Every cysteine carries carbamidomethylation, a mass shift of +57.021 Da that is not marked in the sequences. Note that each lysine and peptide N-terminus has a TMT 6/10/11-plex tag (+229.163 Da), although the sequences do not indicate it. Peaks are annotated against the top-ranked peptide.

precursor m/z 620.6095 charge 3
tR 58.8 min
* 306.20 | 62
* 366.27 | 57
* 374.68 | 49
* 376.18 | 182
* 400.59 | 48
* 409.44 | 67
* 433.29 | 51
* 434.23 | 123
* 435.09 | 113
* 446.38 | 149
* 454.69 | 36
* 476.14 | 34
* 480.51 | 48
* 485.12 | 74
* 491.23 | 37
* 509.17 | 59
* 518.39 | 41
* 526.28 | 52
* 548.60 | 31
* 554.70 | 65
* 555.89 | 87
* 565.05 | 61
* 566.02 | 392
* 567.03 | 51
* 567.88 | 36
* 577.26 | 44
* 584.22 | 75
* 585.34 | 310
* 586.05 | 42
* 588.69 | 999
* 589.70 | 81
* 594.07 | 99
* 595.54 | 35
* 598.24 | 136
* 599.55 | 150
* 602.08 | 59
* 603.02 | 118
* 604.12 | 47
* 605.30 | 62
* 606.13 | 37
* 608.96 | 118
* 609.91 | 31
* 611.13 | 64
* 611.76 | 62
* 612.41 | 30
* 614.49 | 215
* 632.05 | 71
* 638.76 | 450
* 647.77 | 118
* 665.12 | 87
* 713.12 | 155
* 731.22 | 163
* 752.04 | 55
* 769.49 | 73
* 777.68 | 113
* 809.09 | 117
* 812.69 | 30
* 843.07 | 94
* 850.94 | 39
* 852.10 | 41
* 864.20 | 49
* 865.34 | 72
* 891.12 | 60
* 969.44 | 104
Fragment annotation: 566.02 y4; 665.12 y5; 752.04 y6; 809.09 y7; 969.44 y8; 565.05 y9²⁺; 632.05 b3; 731.22 b4; 891.12 b5; 598.24 b8²⁺; 647.77 b9²⁺; 777.68 b11²⁺; 843.07 b12²⁺; 638.76 b9-H2O²⁺; 713.12 b10²⁺ or b4-H2O; 567.03 y4 isotope
Call: CIEVCCGSVMEMR
Probability correct: 99%
Competing matches: n/a
Modifications: only the fixed ones
Theoretical neutral mass: 1858.8071 Da
Share of listed intensity explained: 33%
Bond coverage: 9 of 12
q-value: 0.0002
Protein: Sodium/potassium-transporting ATPase subunit alpha-1 (Atp1a1, Q8VDN2)
Position in protein: 459-471
Species: Mus musculus

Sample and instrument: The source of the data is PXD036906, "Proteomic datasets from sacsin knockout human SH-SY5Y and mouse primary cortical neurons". Source species: Mus musculus. Proteolysis: trypsin. Fragmentation type: CID. MS2 resolution: low (0.5 m/z tolerance).